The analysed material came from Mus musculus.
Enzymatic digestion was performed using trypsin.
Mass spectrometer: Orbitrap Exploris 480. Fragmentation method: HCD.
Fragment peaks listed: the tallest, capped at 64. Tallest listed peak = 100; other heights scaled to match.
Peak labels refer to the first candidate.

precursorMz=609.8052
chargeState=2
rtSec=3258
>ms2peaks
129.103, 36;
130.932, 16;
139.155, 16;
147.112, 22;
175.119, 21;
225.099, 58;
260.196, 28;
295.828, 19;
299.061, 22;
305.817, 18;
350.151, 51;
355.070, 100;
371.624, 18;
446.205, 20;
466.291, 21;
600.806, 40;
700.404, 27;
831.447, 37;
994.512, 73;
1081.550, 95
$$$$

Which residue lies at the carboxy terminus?
Arginine (R).

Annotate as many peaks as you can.
175.119 y1; 700.404 y6; 831.447 y7; 994.512 y8; 1081.550 y9; 225.099 b2; 600.806 p-H2O^2+

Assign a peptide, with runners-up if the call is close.
HSYMQVINAR
Conf.: 0.99
Lower-ranked matches: n/a